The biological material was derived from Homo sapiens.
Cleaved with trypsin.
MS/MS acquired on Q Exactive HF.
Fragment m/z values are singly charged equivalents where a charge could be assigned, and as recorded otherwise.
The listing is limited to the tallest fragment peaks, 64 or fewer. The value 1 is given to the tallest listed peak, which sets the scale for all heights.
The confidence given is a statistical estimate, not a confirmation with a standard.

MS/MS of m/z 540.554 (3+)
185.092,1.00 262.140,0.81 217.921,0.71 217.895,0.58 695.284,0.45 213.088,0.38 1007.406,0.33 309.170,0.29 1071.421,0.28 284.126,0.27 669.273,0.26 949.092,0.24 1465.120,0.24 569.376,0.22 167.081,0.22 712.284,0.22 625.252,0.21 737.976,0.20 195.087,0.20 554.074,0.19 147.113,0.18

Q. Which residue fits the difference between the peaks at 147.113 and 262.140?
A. Difference 115.027, in line with aspartate (D) (residue mass 115.027).

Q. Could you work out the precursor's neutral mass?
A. A neutral mass of 1618.640 Da follows from (m/z − 1.00728) × 3.

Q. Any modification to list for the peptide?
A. Yes - oxidation on M11.

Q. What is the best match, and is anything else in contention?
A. DPAAGHTEESM(+15.99)TDDK
Match probability: 99%

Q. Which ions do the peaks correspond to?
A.
m/z 185.092: a2
m/z 262.140: y2
m/z 695.284: y13-18(2+)
m/z 213.088: b2
m/z 1071.421: y9
m/z 284.126: b3
m/z 712.284: y6
m/z 625.252: y5
m/z 195.087: int GH
m/z 147.113: y1

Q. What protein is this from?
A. Proliferation marker protein Ki-67 (MKI67, P46013), residues 2805 to 2819.

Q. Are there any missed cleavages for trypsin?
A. None.